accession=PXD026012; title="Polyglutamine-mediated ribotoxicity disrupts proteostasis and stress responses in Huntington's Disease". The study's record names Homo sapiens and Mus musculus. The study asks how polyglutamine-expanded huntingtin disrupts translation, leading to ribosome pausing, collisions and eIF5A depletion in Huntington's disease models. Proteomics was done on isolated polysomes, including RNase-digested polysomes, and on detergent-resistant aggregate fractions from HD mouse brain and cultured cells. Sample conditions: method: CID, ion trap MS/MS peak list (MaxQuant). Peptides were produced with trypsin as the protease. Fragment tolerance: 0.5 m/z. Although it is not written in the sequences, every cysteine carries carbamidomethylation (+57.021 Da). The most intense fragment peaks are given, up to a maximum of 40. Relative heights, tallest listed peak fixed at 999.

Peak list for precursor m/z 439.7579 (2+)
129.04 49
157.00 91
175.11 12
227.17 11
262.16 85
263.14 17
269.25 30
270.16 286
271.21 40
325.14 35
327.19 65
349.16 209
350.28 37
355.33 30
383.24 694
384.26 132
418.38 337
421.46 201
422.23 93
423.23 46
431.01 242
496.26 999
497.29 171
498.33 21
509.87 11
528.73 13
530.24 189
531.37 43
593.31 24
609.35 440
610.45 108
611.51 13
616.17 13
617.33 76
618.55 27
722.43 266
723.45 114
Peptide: [Carbamyl]-ILIFSSR [high, 90%]
PTMs: carbamylation on the N-terminus | Elemental formula: C40H67N11O11 | Mass error: -1.0 ppm | Observed mass: 877.501 Da
Peak assignments:
mz,ion
496.26,y4
383.24,b3
609.35,y5
270.16,b2
722.43,y6
431.01,p-H2O^2
349.16,y3
530.24,b4
497.29,y4 iso1
384.26,b3 iso1
723.45,y6 iso1
610.45,y5 iso1
157.00,b1
262.16,y2
617.33,b5
129.04,a1
531.37,b4 iso1
350.28,y3 iso1
355.33,a3
175.11,y1